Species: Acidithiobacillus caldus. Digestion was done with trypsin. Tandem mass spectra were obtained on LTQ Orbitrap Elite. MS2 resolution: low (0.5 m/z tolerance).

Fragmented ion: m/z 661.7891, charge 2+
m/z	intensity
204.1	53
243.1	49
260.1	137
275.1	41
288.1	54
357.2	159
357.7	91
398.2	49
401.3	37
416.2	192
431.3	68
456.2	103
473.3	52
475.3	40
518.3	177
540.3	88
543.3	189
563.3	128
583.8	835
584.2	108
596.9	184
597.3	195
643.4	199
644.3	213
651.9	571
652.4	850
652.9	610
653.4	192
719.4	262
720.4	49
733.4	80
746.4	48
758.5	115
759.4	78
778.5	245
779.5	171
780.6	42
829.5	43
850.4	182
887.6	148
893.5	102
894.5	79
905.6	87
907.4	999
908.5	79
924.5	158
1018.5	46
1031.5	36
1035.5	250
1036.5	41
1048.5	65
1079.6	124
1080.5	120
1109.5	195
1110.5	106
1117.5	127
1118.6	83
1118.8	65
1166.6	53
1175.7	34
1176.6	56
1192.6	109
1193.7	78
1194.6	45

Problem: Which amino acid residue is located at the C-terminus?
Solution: K (lysine).

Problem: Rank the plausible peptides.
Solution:
1. GVMQGMEDEAGAK: near certain, 99%

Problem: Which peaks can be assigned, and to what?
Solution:
275.1 → y3
475.3 → y5
719.4 → y7
850.4 → y8
907.4 → y9
1035.5 → y10
518.3 → y10²⁺
1166.6 → y11
583.8 → y11²⁺
288.1 → b3
416.2 → b4
473.3 → b5
733.4 → b7
1048.5 → b10
1176.6 → b12
1018.5 → y10-NH3
398.2 → b4-H2O
456.2 → b5-NH3
1031.5 → b10-NH3
260.1 → a3
652.4 → parent-H2O²⁺
720.4 → y7+i
908.5 → y9+i
1036.5 → y10+i

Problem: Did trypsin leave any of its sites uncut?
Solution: The peptide contains none.